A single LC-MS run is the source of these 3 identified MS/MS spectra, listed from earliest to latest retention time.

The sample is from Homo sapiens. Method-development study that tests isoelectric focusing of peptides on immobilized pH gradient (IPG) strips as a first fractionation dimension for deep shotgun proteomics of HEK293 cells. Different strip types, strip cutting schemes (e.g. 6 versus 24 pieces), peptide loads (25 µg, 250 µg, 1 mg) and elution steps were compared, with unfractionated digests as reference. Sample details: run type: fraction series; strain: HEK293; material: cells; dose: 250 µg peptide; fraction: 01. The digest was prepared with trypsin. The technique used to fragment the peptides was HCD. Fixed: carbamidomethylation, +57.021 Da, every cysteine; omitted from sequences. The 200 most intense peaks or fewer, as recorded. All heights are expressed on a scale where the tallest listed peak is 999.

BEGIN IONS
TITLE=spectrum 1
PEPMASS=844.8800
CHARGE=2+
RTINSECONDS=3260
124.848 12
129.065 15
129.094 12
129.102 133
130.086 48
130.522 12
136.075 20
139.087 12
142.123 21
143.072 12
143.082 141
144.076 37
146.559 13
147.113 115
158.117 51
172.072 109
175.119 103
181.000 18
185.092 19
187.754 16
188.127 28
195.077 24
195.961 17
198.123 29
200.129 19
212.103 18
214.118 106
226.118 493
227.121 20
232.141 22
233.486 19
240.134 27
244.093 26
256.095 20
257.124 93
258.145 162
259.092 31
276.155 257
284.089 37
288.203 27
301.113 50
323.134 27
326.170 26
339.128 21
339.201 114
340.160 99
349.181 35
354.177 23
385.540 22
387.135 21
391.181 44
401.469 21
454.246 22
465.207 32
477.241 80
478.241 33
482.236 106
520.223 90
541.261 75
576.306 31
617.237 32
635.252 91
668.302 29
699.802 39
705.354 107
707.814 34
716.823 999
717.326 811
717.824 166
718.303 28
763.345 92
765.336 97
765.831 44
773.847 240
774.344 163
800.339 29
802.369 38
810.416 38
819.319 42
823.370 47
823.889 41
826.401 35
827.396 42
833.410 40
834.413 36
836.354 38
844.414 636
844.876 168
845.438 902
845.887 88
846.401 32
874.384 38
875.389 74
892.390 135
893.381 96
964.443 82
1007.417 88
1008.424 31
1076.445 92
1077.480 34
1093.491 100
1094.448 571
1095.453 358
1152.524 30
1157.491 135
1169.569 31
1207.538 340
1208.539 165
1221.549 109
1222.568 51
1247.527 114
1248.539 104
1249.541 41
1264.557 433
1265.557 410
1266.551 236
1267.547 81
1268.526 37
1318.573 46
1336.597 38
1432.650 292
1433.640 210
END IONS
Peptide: [Carbamyl]-VNPQISDEKDEDEK, probability 99%
Modified residues: carbamylation on the N-terminus; Molecular formula: C68H109N19O31; Monoisotopic mass: 1687.7537 Da; Stretches of unproven order: none
Peak annotations:
716.823  y12^2+
717.326  y12^2+ isotope
1094.448  y9
226.118  internal PQ
1095.453  y9 isotope
1207.538  y10
1432.650  y12
276.155  y2
773.847  y13^2+
717.824  y12^2+ 2nd isotope
1208.539  y10 isotope
774.344  y13^2+ isotope
258.145  y2-H2O
143.082  b1
892.390  y7
129.102  y1-H2O
147.113  y1
339.201  internal PQI
482.236  b4
340.160  internal NPQ
765.336  y13-NH3^2+
257.124  b2
763.345  y6
1076.445  y9-H2O
635.252  y5
520.223  y4
1007.417  y8
541.261  internal PQISD
130.086  y1-NH3
1318.573  y11-NH3
391.181  y3
765.831  y13-NH3^2+ isotope
874.384  y7-H2O
707.814  y12-H2O^2+
617.237  y5-H2O
465.207  b4-NH3
1008.424  y8 isotope
1152.524  b10-NH3
198.123  internal PQ-CO
668.302  y11^2+
354.177  b3
227.121  internal PQ isotope
212.103  internal NP

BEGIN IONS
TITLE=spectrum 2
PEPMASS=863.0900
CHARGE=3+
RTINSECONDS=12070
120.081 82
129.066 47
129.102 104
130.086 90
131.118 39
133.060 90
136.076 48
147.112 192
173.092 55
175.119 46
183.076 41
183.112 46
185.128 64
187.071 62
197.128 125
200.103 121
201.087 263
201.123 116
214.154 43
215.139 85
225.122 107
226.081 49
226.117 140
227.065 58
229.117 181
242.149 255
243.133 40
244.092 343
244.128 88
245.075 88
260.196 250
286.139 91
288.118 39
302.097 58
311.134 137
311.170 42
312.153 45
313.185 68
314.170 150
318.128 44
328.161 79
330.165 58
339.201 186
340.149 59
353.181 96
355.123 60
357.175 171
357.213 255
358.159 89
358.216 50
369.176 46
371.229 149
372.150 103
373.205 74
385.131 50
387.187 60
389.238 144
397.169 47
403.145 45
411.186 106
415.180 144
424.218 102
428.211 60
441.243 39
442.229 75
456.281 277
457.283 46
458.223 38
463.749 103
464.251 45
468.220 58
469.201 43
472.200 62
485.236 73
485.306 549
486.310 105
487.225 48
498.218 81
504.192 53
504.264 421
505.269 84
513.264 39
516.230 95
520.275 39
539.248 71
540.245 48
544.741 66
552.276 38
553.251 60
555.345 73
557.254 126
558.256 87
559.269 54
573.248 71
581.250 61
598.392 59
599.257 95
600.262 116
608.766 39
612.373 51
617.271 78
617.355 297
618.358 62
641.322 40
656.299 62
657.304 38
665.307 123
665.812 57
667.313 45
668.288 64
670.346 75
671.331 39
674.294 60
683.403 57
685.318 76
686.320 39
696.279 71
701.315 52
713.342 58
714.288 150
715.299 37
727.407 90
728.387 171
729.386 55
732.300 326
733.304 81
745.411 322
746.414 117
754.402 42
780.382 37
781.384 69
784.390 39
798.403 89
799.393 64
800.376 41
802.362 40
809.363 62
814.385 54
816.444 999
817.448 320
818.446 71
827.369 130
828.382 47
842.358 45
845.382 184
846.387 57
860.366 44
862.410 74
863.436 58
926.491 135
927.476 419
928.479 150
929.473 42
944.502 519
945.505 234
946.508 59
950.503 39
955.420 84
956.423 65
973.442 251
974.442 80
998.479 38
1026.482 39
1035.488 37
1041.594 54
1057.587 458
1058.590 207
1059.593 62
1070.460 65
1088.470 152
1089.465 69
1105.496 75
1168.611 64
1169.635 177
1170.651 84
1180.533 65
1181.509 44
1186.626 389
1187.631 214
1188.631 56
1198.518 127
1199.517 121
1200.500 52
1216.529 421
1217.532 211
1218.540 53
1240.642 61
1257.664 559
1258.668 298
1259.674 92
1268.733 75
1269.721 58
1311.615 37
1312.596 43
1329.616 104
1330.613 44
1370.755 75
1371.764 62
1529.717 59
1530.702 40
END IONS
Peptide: LDGETTDLQDQIAELQAQIDELK selected as M+1, probability 90%
Modified residues: none; Molecular formula: C109H180N28O44; Monoisotopic mass: 2585.2708 Da; Stretches of unproven order: L1-D2
Peak annotations:
816.444  y7
1257.664  y11
944.502  y8
1057.587  y9
504.264  y4
1216.529  b11
927.476  y8-NH3
1186.626  y10
244.092  internal QD
732.300  b7
745.411  y6
817.448  y7 isotope
1258.668  y11 isotope
617.355  y5
201.087  internal AE
242.149  internal LQ
973.442  b9
260.196  y2
945.505  y8 isotope
1187.631  y10 isotope
1217.532  b11 isotope
1058.590  y9 isotope
147.112  y1
845.382  b8
229.117  b2
357.175  internal DLQ
728.387  y6-NH3
1088.470  b10
714.288  b7-H2O
928.479  y8-NH3 isotope
314.170  internal IAE
371.229  y3-H2O
389.238  y3
415.180  b4
926.491  y8-H2O
827.369  b8-H2O
1198.518  b11-H2O
200.103  internal QA
1199.517  b11-H2O isotope
746.414  y6 isotope
600.262  b6-H2O isotope
201.123  a2
225.122  internal EL-H2O
129.102  y1-H2O
1329.616  b12
372.150  internal QDQ
463.749  y8-H2O^2+
516.230  b5
599.257  b6-H2O
1259.674  y11 2nd isotope
286.139  b3
130.086  y1-NH3
358.159  internal IDE
245.075  internal DE
215.139  internal EL-CO
505.269  y4 isotope
733.304  b7 isotope
498.218  b5-H2O
974.442  b9 isotope
328.161  internal QAQ
617.271  b6
442.229  internal QIAE
1370.755  y12
373.205  y6^2+
485.236  internal LQDQ
818.446  y7 2nd isotope
1089.465  b10 isotope
313.185  internal QIA
1070.460  b10-H2O
185.128  internal IA
1168.611  y10-H2O
618.358  y5 isotope
1059.593  y9 2nd isotope
1371.764  y12 isotope
472.200  internal DLQD
187.071  internal GE
1240.642  y11-NH3
428.211  internal DQIA
387.187  a4
946.508  y8 2nd isotope
340.149  internal IDE-H2O
330.165  internal TDL
302.097  internal DGE
227.065  internal DE-H2O
846.387  b8 isotope
1188.631  y10 2nd isotope
173.092  internal AE-CO
729.386  y6-NH3 isotope
1218.540  b11 2nd isotope
397.169  b4-H2O
464.251  y8-H2O^2+ isotope
312.153  internal TDL-H2O
403.145  internal DGET
1330.613  b12 isotope
318.128  internal TTD
214.154  internal LQ-CO
1312.596  b12-NH3
183.076  internal AE-H2O
243.133  internal EL
288.118  internal GET
441.243  internal LQAQ
458.223  internal TDLQ
1311.615  b12-H2O

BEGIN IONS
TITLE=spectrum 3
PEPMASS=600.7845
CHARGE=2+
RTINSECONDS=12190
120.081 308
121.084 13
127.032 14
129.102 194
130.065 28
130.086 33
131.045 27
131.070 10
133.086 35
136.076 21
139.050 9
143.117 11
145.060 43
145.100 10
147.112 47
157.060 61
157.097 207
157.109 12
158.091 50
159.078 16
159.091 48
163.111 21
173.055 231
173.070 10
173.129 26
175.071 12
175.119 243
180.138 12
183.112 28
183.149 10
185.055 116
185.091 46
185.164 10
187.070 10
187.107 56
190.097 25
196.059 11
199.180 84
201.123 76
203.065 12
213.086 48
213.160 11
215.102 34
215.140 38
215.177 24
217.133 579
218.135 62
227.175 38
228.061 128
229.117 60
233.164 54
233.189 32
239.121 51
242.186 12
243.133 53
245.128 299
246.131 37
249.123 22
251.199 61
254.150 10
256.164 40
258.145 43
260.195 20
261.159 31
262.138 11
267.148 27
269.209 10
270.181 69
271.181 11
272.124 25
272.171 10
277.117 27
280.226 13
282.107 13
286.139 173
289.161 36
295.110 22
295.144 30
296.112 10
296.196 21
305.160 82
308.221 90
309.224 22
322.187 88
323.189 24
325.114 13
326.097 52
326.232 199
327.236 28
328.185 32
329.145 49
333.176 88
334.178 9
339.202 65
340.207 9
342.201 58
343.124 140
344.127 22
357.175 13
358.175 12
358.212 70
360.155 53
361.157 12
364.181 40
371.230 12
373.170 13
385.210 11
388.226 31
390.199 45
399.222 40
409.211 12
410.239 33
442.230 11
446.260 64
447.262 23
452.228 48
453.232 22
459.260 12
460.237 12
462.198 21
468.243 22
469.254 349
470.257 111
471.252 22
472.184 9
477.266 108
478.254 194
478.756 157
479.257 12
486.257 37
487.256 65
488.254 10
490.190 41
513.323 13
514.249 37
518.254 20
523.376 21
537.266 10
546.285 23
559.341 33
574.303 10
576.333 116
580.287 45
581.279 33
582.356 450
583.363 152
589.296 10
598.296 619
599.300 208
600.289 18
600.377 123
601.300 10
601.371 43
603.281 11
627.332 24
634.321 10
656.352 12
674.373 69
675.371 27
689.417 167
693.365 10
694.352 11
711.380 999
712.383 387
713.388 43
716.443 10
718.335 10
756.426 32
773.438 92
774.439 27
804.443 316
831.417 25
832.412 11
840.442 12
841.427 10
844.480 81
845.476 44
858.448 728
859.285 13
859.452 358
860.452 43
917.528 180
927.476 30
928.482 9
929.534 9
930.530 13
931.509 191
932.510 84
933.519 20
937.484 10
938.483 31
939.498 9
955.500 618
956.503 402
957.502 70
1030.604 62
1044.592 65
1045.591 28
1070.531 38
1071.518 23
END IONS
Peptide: [Carbamyl]-SDPFLEFFR, probability 99%
Modified residues: carbamylation on the N-terminus; Molecular formula: C57H77N13O16; Monoisotopic mass: 1199.5611 Da; Stretches of unproven order: none
Peak annotations:
711.380  y5
858.448  y6
598.296  y4
955.500  y7
217.133  internal PF-CO
956.503  y7 isotope
712.383  y5 isotope
859.452  y6 isotope
469.254  y3
120.081  immonium F
245.128  internal PF
175.119  y1
599.300  y4 isotope
478.254  y7^2+
478.756  y7^2+ isotope
343.124  b3
228.061  b2-H2O
470.257  y3 isotope
322.187  y2
305.160  y2-NH3
957.502  y7 2nd isotope
358.212  internal PFL
487.256  internal PFLE
218.135  internal PF-CO isotope
233.164  internal FL-CO
243.133  internal LE
360.155  internal DPF
158.091  y1-NH3
213.086  internal DP
452.228  y3-NH3
185.091  internal DP-CO
580.287  y4-H2O
390.199  internal FLE
860.452  y6 2nd isotope
713.388  y5 2nd isotope
490.190  b4
1070.531  y8
215.140  internal LE-CO
246.131  internal PF isotope
938.483  y7-NH3
261.159  internal FL
295.144  internal FF
277.117  internal EF
131.045  b1
267.148  internal FF-CO
323.189  y2 isotope
344.127  b3 isotope
453.232  y3-NH3 isotope
249.123  internal EF-CO
462.198  a4
325.114  b3-H2O
121.084  immonium F isotope
840.442  y6-H2O
157.109  y1-H2O
479.257  y7^2+ 2nd isotope
361.157  internal DPF isotope
694.352  y5-NH3
603.281  b5
537.266  internal FLEF
937.484  y7-H2O
841.427  y6-NH3
634.321  internal PFLEF
693.365  y5-H2O
472.184  b4-H2O